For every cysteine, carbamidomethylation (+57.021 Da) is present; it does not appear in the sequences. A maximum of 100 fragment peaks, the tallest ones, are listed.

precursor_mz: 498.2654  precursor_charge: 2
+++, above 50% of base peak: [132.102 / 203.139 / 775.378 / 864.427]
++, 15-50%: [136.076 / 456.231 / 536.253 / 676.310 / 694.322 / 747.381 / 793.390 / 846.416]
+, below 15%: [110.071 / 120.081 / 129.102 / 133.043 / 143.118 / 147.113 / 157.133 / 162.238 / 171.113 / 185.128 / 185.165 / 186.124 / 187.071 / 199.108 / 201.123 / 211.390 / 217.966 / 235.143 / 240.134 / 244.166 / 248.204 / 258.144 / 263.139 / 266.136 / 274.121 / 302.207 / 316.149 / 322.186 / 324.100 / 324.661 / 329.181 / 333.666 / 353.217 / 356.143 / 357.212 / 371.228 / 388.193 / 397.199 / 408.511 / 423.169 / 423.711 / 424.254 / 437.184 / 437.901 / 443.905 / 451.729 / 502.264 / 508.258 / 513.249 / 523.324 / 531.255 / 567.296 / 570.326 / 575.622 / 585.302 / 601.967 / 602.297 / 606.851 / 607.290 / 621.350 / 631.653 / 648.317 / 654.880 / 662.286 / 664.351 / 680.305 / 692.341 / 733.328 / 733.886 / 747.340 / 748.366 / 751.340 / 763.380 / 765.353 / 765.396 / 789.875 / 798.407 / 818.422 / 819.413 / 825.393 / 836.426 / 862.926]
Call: EKLCYVAL (prob. 99%)
PTMs: only the fixed ones | Calculated mass: 994.5158 Da | Share of listed intensity explained: 73% | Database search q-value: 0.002 | Termini: one end was not made by the enzyme
Explained peaks: 132.10 = y1, 133.04 = immonium C(cam), 136.08 = immonium Y, 143.12 = internal VA-CO, 171.11 = internal VA, 185.13 = y2-H2O, 203.14 = y2, 235.14 = internal YV-CO, 240.13 = b2-H2O, 258.14 = b2, 263.14 = internal YV, 266.14 = b4++, 274.12 = internal LC, 302.21 = y3, 324.10 = internal CY, 353.22 = b3-H2O, 371.23 = b3, 388.19 = b6-H2O++, 397.20 = b6++, 423.17 = internal CYV, 423.71 = b7-H2O++, 437.18 = internal LCY, 513.25 = b4-H2O, 531.26 = b4, 536.25 = internal LCYV, 676.31 = b5-H2O, 694.32 = b5, 765.40 = a6, 775.38 = b6-H2O, 793.39 = b6, 836.43 = a7, 846.42 = b7-H2O, 864.43 = b7

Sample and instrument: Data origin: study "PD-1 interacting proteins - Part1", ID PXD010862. organism=Mus musculus. The study identifies proteins interacting with the coinhibitory receptor PD-1 in primary mouse CD4+ effector T cells by affinity purification of endogenously Twin-Strep-tagged PD-1 followed by mass spectrometry. Cells from PD-1-OST knock-in mice and from wild-type control mice were left unstimulated or treated with pervanadate for 2, 5 or 15 min, in three independent biological replicates. Short-term expanded CD4+ T cells were lysed in n-dodecyl-β-maltoside buffer. Affinity purification was on Strep-Tactin beads with D-biotin elution, then tryptic digestion. Analysis was on an Orbitrap Fusion Lumos using DDA HCD for the spectral library and SWATH-MS for quantification. Recorded for this sample: material: CD4+ effector T cells; extract: Strep-Tactin affinity purification of PD-1 complexes. Digestion enzyme: trypsin. Analysis was carried out on Orbitrap Fusion Lumos. The software merged each recognised isotope cluster into one peak at charge 1.